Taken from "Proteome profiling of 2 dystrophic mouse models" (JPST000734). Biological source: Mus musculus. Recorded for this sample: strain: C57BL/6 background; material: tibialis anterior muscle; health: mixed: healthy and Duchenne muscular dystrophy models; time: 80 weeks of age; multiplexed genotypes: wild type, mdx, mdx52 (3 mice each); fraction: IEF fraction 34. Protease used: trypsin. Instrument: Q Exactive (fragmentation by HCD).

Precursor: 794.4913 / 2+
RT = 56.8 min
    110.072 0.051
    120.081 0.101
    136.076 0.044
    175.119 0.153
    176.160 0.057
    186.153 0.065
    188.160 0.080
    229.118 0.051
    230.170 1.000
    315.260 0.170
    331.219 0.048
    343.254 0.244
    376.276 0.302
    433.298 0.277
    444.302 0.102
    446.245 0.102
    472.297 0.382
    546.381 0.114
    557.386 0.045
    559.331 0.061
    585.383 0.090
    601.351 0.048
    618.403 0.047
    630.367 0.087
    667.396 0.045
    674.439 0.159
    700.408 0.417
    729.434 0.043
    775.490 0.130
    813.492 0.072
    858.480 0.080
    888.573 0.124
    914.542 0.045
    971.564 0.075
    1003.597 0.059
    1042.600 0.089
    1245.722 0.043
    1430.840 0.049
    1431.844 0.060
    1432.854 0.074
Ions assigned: 229.118 (ID internal); 230.170 (tag ion); 315.260 (a1); 343.254 (b1); 376.276 (y1); 433.298 (y2); 444.302 (a2); 472.297 (b2); 546.381 (y3); 557.386 (a3); 585.383 (b3); 674.439 (y5); 700.408 (b4); 775.490 (y6); 813.492 (b5); 888.573 (y7); 914.542 (b6); 971.564 (b7); 1003.597 (y8); 1042.600 (b8); 1245.722 (y10)
ID: [+229.1629]-LEIDLTGALGK[+229.1629]
Estimated confidence: 99%
Lower-ranked matches: none in contention
Molecular formula: C66[13C]8H128N14[15N]2O21 | Theoretical neutral mass: 1586.9649 Da | Precursor error: +2.0 ppm | Intensity explained: 76% | Bond coverage: 10 of 10 | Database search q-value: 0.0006 | Protein: Tetratricopeptide repeat protein 27 (Ttc27, Q8CD92) | Neutral mass: 1586.968 Da | Order not shown by the fragments: none